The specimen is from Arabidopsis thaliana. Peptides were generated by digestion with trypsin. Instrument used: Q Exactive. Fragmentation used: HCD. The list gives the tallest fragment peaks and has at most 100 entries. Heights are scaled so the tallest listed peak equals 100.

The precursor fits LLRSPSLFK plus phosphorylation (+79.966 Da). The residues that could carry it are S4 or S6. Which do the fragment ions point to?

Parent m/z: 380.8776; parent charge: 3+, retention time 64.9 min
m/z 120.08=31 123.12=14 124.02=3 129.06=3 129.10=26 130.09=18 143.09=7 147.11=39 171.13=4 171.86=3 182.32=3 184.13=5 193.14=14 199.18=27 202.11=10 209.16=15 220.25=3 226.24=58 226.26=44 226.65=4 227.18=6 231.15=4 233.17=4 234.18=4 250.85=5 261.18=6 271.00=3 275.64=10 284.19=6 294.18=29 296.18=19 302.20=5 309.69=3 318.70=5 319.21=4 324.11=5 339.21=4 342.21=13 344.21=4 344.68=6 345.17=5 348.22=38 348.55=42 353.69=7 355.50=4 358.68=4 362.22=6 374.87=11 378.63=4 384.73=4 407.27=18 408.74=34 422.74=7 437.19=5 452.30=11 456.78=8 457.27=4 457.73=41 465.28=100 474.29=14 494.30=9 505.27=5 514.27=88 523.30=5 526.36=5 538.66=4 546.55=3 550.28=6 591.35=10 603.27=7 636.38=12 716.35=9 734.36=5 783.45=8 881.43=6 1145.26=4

Localized to S4: LLRS[Phospho]PSLFK. b4++ at 275.64, y5++ at 296.18 and y5 at 591.35 can be matched with the modification on S4, but not with it on S6.

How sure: 99%
Peaks accounted for: 465.28: y8-H3PO4++; 514.27: y8++; 348.55: parent-H3PO4+++ 13C; 457.73: y7++; 147.11: y1; 348.22: parent-H3PO4+++; 408.74: y7-H3PO4++; 120.08: imm(F); 294.18: y2; 199.18: a2; 129.10: y1-H2O; 296.18: y5++; 407.27: y3; 130.09: y1-NH3; 209.16: b2-H2O; 636.38: b6-H3PO4; 374.87: parent-H2O+++; 452.30: b4-H3PO4; 591.35: y5; 275.64: b4++; 716.35: b6-H2O; 494.30: y4; 550.28: b4; 227.18: b2; 734.36: b6; 437.19: int. LRS[Phospho]; 324.11: int. RS[Phospho]; 318.70: b6-H3PO4++; 505.27: y8-H2O++; 226.65: b4-H3PO4++; 358.68: b6-H2O++